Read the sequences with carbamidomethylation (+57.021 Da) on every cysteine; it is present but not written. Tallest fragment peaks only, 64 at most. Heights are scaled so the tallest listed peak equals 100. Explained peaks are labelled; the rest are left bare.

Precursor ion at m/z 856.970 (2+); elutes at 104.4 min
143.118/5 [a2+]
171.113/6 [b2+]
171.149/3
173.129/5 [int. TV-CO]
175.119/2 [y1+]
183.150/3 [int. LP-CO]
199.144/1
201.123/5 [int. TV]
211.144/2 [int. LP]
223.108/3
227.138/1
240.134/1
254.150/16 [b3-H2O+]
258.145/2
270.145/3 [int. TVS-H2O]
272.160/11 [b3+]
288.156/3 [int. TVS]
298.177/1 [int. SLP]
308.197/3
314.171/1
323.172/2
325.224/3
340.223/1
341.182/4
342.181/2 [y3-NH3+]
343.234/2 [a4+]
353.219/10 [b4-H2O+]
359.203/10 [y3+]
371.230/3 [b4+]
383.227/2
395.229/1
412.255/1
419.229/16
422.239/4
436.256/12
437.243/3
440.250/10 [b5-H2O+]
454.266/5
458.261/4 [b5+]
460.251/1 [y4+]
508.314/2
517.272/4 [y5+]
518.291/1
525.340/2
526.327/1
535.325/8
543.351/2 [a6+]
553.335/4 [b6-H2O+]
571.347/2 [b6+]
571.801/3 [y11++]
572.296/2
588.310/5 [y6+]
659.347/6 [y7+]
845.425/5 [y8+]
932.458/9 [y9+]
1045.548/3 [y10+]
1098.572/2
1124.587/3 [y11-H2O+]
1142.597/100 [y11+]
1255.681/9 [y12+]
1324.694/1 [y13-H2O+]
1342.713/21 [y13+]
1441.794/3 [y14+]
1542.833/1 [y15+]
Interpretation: GITVSLPISWAAGTPSR - 0.99
Monoisotopic mass: 1711.9257 Da
Intensity explained: 76%
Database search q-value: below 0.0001
Protein: YjbH domain-containing protein (Pden_4134, A1B9K4)
Protein's organism: Paracoccus denitrificans
Precursor neutral mass: 1711.925 Da
Residues whose order the peaks leave open: G1-I2, P15-S16

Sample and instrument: The sample was sourced from Paracoccus denitrificans PD1222. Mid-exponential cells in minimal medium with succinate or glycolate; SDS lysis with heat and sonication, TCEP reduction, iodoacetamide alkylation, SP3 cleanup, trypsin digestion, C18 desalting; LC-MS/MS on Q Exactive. Conditions of this sample: strain: PD1222; material: cells; time: mid-exponential phase; extract: SDS lysate, tryptic peptides (SP3). Peptides were generated by digestion with trypsin. Acquired on Q Exactive.